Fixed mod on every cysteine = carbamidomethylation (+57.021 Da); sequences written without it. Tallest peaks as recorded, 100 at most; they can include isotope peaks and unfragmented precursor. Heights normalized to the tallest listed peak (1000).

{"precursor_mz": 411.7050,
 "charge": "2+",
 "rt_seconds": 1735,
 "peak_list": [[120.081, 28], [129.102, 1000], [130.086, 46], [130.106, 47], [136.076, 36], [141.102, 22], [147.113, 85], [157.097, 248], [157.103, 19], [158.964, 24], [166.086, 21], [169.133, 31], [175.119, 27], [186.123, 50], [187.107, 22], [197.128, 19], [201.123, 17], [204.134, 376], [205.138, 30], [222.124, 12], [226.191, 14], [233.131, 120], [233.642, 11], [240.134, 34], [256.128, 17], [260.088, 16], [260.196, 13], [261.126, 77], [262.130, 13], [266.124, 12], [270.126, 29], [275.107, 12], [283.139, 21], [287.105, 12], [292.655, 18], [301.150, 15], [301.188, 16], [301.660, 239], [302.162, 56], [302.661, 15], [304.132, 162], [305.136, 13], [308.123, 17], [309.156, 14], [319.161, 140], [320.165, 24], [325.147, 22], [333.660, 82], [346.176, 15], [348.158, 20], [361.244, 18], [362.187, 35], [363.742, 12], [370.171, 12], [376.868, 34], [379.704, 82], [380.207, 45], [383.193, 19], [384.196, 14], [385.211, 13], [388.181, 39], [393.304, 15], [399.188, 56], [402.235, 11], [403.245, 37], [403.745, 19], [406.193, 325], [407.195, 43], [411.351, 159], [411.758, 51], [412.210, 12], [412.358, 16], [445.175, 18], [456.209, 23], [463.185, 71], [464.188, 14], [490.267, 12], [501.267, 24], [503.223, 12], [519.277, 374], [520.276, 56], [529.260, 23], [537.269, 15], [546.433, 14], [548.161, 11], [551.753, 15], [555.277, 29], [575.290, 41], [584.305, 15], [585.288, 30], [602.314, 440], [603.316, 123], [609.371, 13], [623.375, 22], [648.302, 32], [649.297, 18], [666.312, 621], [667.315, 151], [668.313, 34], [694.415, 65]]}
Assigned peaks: y1 147.11; y2 204.13; y3 319.16; y4 406.19; y5 519.28; y6 666.31; y6^2 333.66; y7^2 383.19; b2 157.10; b3 304.13; y1-NH3 130.09; y2-H2O 186.12; y2-NH3 187.11; y3-H2O 301.15; y4-H2O 388.18; y5-H2O 501.27; y6-CH4SO 602.31; y6-H2O 648.30; y6-CH4SO^2 301.66; y6-NH3^2 325.15; b3-CH4SO 240.13; b6-CH4SO 555.28; a2 129.10; parent-CH4SO^2 379.70; internal LS 201.12; internal M(ox)L-CO 233.13; internal SDG 260.09; internal M(ox)L 261.13; internal M(ox)LS 348.16; internal M(ox)LSD 463.19; a2 M+1 130.11; y2 M+1 205.14; internal M(ox)L M+1 262.13; y6-CH4SO^2 M+1 302.16; y6-CH4SO^2 M+2 302.66; b3 M+1 305.14; y3 M+1 320.17; parent-CH4SO^2 M+1 380.21; y4 M+1 407.20; internal M(ox)LSD M+1 464.19; y5 M+1 520.28; y6-CH4SO M+1 603.32; y6 M+1 667.32; y6 M+2 668.31
Leading candidate: GVM(ox)LSDGK
Conf.: very strong
PTMs: oxidation on M3 | Molecular formula: C33H59N9O13S | Precursor error: +0.2 ppm | Matched intensity: 81% | Bond coverage: 7 of 7 | Precursor neutral mass: 821.395 Da | Order not fixed by the main ion series: none

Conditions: The digest was prepared with trypsin. Instrument used: Q Exactive HF.